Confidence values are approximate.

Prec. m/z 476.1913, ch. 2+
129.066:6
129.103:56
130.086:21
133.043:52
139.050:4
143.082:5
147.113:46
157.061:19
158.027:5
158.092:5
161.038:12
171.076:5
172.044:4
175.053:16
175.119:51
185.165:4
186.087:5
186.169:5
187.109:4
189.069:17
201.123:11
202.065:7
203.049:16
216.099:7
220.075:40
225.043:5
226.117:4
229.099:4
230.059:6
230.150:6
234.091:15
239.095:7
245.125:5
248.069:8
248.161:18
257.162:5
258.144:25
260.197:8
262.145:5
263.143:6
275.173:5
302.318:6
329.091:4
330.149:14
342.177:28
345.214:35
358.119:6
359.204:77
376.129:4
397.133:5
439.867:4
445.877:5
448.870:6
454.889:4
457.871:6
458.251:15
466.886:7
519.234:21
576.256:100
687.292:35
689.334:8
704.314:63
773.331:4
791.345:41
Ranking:
* C[+57.0215]SQGC[+57.0215]PSR | 0.99
Chemical formula: C34H58N14O14S2
Calculated mass: 950.3698 Da
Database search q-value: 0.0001
Identified fragments:
ion	m/z
y1	175.119
y3	359.204
y4	519.234
y5	576.256
y6	704.314
y7	791.345
b2	248.069
b3	376.129
y1-NH3	158.092
y2-NH3	245.125
y3-NH3	342.177
y6-NH3	687.292
y7-H2O	773.331
b2-H2O	230.059
b3-H2O	358.119
a1	133.043
a2	220.075
int QG	186.087
int SQ	216.099

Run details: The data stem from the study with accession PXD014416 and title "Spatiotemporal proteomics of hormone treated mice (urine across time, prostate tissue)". Origin (species): Mus musculus. Conditions of this sample: material: prostate; treatment: untreated; time: 8 weeks. Digestion was done with trypsin. Acquisition: HCD on Q Exactive.